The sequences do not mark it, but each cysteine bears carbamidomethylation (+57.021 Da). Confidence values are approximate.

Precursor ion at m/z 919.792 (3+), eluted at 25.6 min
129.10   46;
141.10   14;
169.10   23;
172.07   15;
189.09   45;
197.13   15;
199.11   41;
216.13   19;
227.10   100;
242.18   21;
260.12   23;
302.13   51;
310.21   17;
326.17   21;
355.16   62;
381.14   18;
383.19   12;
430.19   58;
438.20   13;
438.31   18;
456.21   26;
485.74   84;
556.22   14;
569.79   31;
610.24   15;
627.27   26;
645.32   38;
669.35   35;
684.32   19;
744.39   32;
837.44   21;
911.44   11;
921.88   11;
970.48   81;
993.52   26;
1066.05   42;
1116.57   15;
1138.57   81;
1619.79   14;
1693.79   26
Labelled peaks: 302.13 y3 +PEG; 645.32 y7; 744.39 y8 +V; 970.48 y10 +PE; 485.74 y10^2; 1138.57 y12 +PA; 569.79 y12^2; 1693.79 y17; 911.44 y18^2 +K; 1066.05 y21^2 +PVL; 1116.57 y22^2 +T; 172.07 b2 +GN; 627.27 b6; 1619.79 b15; 381.14 b4-NH3; 610.24 b6-NH3; 141.10 internal AP-CO; 169.10 internal AP; 197.13 internal PV; 199.11 internal TP; 216.13 internal SK; 227.10 internal PE; 242.18 internal LK; 310.21 internal PVL; 326.17 internal PEV; 355.16 internal PEQ; 383.19 internal PEVG; 438.31 internal PVLK; 456.21 internal PEQT; 556.22 internal PEEEA
Match: GNPEQTPVLKPEEEAPAPEVGASKPEG
Confidence: strong, 90%
Molecular formula: C119H189N31O44
Calculated monoisotopic mass: 2756.3505 Da
Matched intensity: 77%
Bond coverage: 10 of 26
Protein's organism: Homo sapiens

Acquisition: Biological source: Homo sapiens. Recorded for this sample: material: urine; clinical group: healthy; extract: endogenous peptide fraction (ultrafiltrate); fraction: fraction 6; method: LC-MS/MS, Q Exactive. Fragmentation was done with HCD.